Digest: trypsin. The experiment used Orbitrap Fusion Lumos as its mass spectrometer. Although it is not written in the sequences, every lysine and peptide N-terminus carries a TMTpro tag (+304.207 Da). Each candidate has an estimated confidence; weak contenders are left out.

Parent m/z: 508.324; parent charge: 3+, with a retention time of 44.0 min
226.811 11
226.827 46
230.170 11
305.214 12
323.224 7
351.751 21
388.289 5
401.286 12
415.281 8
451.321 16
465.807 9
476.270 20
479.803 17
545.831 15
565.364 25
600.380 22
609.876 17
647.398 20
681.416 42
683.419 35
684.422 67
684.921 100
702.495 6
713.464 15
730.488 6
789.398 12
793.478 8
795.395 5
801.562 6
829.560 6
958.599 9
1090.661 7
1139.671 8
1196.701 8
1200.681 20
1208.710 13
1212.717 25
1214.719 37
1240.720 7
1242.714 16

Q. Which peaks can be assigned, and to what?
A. y1 451.321, y3 565.364, y5 793.478, b4 730.488, b5 829.560, b5++ 415.281, b6 958.599, b6++ 479.803, b3-NH3 600.380, b4-NH3 713.464, a4 702.495, a5 801.562, whole tag 305.214

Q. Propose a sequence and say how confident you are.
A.
1. RGVIVEGGK - 0.95

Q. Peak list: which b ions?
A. b4, b5 and b6.

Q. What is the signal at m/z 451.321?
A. The ion y1 gives the peak at m/z 451.321; it corresponds to the last residue (K), charge 1+.